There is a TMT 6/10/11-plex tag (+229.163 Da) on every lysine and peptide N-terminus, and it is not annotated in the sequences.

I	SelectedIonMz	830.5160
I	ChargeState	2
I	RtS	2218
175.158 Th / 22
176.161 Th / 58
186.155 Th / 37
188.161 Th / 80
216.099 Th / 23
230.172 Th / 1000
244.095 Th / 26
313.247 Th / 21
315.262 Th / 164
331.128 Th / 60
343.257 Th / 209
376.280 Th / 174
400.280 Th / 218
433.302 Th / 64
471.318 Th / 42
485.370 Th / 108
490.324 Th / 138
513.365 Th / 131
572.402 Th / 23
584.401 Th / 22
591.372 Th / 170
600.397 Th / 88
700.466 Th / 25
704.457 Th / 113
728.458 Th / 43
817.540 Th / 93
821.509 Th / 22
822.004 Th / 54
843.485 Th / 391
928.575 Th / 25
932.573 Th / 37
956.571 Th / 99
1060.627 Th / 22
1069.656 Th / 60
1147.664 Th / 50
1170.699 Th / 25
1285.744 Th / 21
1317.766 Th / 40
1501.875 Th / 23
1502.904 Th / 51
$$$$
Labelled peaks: 376.28 (y1 +K) | 490.32 (y2 +N) | 591.37 (y3 +T) | 704.46 (y4 +L) | 817.54 (y5 +I) | 932.57 (y6 +D) | 1060.63 (y7 +Q) | 1147.66 (y8 +S) | 1317.77 (y10 +GL) | 343.26 (b1 +L) | 400.28 (b2 +G) | 513.37 (b3 +L) | 600.40 (b4 +S) | 728.46 (b5 +Q) | 843.49 (b6 +D) | 956.57 (b7 +I) | 1069.66 (b8 +L) | 1170.70 (b9 +T) | 315.26 (a1) | 485.37 (a3) | 572.40 (a4) | 700.47 (a5) | 928.58 (a7) | 821.51 (prec-H2O 2+) | 822.00 (prec-NH3 2+) | 216.10 (internal SQ) | 244.10 (internal QD) | 331.13 (internal SQD) | 230.17 (cleaved tag)
Best match: LGLSQDILTNK, confident, 99%
Modified residues: only the fixed ones | Molecular formula: C68[13C]8H132N16[15N]2O22 | Monoisotopic mass: 1658.9973 Da | Mass error: +12.1 ppm | Matched intensity: 89% | Bonds covered: 10 of 10 | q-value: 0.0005 | Precursor neutral mass: 1659.017 Da

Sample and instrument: Cleavage enzyme: trypsin. The spectra were recorded with HCD fragmentation.